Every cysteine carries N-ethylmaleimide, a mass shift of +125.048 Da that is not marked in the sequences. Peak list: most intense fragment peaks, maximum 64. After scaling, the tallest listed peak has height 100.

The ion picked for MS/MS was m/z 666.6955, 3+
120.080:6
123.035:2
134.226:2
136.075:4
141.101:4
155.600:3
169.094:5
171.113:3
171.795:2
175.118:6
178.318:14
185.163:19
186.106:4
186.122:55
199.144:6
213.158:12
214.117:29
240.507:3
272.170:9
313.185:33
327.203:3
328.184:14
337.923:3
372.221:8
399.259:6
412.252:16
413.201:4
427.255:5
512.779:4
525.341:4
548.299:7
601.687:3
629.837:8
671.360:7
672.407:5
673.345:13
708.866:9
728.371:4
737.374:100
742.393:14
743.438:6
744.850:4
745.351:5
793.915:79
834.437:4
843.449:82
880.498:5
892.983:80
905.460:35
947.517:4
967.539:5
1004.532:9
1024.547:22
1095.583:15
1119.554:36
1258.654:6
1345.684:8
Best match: NVVVLGASYAGSHAAELLAR (prob. 0.99)
PTMs: none | Chemical formula: C88H144N26O27 | Precursor error: -2.4 ppm | Cleavages seen: 14 of 19 | Order not fixed by the main ion series: N1-V2, A15-A19
Assigned peaks: 175.118 y1 +R; 672.407 y6; 743.438 y7 +A; 372.221 y7 2+; 880.498 y8 +H; 967.539 y9 +S; 1024.547 y10 +G; 512.779 y10 2+; 1095.583 y11 +A; 548.299 y11 2+; 1258.654 y12 +Y; 629.837 y12 2+; 1345.684 y13 +S; 673.345 y13 2+; 708.866 y14 2+ +A; 737.374 y15 2+ +G; 793.915 y16 2+ +L; 843.449 y17 2+ +V; 892.983 y18 2+ +V; 214.117 b2 +NV; 313.185 b3 +V; 412.252 b4 +V; 525.341 b5 +L; 728.371 y15-H2O 2+; 834.437 y17-H2O 2+; 186.122 a2; 171.113 internal LG; 185.163 internal VL-CO; 199.144 internal VV; 213.158 internal VL; 427.255 internal AELL; 136.075 Imm-Y

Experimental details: Organisms in this study: Yarrowia lipolytica and Rhodotorula toruloides. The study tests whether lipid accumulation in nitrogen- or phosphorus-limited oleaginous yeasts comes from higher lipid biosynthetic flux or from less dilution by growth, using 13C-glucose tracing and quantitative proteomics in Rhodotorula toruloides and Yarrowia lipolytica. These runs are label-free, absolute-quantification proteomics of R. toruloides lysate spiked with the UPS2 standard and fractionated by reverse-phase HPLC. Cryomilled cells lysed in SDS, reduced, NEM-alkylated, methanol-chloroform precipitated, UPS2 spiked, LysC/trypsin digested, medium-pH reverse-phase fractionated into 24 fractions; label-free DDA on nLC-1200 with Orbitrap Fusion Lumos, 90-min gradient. Sample conditions: strain: IFO0880; material: cells; method: label-free data-dependent acquisition, Orbitrap Fusion Lumos. Digestion was done with trypsin. MS2 fragmentation method: HCD.